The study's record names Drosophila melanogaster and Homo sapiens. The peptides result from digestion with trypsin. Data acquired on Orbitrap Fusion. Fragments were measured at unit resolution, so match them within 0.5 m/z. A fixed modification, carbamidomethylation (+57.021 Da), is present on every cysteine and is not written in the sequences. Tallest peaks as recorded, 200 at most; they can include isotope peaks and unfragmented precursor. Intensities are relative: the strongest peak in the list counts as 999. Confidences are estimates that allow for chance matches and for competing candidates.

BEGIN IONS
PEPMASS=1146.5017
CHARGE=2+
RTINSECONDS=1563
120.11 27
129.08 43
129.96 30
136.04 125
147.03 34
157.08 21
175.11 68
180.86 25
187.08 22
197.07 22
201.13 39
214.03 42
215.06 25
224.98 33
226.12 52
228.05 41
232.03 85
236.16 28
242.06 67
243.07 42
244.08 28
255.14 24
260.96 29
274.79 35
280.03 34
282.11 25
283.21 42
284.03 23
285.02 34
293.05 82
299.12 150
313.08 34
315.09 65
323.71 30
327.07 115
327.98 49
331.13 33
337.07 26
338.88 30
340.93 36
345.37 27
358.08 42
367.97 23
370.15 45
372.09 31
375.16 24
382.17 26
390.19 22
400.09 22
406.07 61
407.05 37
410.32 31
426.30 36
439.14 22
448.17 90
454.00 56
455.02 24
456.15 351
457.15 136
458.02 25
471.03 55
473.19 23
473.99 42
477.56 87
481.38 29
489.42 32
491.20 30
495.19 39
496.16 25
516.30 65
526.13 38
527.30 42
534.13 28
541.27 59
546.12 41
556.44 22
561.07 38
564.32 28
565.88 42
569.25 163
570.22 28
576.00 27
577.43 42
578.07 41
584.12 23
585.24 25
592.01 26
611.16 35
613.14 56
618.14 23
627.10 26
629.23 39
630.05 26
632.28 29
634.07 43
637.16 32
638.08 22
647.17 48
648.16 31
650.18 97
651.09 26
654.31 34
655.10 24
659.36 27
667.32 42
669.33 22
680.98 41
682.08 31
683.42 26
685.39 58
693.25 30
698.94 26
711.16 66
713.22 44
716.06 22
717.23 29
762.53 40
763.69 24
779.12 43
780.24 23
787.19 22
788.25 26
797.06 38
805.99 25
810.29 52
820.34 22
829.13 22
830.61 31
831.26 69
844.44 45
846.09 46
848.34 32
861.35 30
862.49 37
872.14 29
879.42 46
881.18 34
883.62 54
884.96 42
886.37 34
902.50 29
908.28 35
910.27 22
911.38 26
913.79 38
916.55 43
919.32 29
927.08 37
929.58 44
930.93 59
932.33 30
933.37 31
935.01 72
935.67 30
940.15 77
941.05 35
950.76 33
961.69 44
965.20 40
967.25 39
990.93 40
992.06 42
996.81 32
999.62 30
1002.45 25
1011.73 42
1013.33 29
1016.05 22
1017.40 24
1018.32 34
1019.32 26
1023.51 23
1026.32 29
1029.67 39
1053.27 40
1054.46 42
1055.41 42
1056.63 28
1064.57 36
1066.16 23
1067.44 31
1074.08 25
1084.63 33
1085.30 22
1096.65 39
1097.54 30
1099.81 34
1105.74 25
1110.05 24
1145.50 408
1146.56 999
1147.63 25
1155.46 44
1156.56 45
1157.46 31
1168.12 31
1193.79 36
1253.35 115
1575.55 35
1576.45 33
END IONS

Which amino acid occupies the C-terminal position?
R (arginine).

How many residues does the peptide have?
Residue count: 19.

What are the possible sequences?
YYEILQNDPTFEESDTDGR
Estimated confidence: 99%

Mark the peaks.
175.11 y1, 232.03 y2, 448.17 y4, 650.18 y6, 779.12 y7, 908.28 y8, 1055.41 y9, 1156.56 y10, 1253.35 y11, 862.49 y15^2, 327.07 b2, 456.15 b3, 569.25 b4, 810.29 b6, 157.08 y1-H2O, 214.03 y2-H2O, 299.12 a2, 541.27 a4, 654.31 a5, 120.11 immonium F, 457.15 b3+i, 570.22 b4+i, 651.09 y6+i, 780.24 y7+i, 1157.46 y10+i

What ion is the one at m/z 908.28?
m/z 908.28 represents y8, namely the last 8 residues (EESDTDGR), charge 1+.

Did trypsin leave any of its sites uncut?
Count: 0.

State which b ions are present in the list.
b2, b3, b4 and b6.